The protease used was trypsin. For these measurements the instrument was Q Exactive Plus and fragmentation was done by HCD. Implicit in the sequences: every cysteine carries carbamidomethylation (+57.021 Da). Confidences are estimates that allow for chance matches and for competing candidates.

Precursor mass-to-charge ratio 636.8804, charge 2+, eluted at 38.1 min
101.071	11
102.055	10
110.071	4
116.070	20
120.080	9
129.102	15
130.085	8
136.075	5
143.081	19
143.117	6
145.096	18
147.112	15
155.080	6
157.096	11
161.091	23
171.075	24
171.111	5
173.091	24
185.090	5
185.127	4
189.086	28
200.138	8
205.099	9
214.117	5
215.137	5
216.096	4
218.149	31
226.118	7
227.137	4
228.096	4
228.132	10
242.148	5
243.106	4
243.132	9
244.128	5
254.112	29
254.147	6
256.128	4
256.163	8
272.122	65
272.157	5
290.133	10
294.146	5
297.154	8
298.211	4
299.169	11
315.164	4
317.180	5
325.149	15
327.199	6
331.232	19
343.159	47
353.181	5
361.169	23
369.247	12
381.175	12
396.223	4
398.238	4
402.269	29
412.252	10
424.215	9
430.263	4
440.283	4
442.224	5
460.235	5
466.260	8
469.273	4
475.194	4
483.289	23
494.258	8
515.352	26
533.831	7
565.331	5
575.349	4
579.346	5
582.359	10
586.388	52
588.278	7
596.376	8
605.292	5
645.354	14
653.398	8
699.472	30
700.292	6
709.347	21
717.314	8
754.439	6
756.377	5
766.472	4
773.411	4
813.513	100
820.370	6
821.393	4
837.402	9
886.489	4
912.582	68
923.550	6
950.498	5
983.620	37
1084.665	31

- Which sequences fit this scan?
  STTAVNLALAIAK, probability 99%

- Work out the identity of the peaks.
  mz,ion
129.102,y_1-H2O
130.085,y_1-NH3
143.117,int(AV-CO)
145.096,int(TA-CO)
147.112,y_1
155.080,int(TA-H2O)
161.091,a_2
171.075,b_2-H2O
171.111,int(AV)
173.091,int(TA)
185.127,int(LA)
189.086,b_2
200.138,y_2-H2O
214.117,int(VN)
218.149,y_2
228.132,int(NL)
254.147,int(TAV-H2O)
256.163,int(ALA)
272.122,b_3-H2O
272.157,int(TAV)
290.133,b_3
298.211,int(LAL)
299.169,int(NLA)
327.199,int(VNL)
331.232,y_3
343.159,b_4-H2O
361.169,b_4
369.247,int(LALA)
398.238,int(AVNL)
402.269,y_4
412.252,int(NLAL)
442.224,b_5-H2O
460.235,b_5
515.352,y_5
533.831,y_11-H2O(2+)
586.388,y_6
699.472,y_7
813.513,y_8
912.582,y_9
983.620,y_10
1084.665,y_11

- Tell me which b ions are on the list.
  b2, b3, b4 and b5.